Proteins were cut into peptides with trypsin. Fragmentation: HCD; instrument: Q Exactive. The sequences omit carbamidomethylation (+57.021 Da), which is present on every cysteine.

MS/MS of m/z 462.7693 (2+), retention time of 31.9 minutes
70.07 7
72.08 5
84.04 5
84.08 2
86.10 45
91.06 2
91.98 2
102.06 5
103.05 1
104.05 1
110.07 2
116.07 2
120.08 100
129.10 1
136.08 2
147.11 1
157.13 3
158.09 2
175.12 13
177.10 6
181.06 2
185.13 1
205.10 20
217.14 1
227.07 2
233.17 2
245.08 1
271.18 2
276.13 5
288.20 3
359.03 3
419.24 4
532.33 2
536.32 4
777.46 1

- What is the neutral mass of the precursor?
  The m/z less the proton mass (1.00728), all multiplied by 2, is 923.524 Da.

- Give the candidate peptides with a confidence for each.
  FGALTFIR
Reliability: near certain, 99%

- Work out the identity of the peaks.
  86.10 (Imm-L/I); 120.08 (Imm-F); 157.13 (internal-AL-CO); 158.09 (y1-NH3); 175.12 (y1); 177.10 (a2); 185.13 (internal-AL); 205.10 (b2); 271.18 (y2-NH3); 276.13 (b3); 288.20 (y2); 536.32 (y4); 777.46 (y7)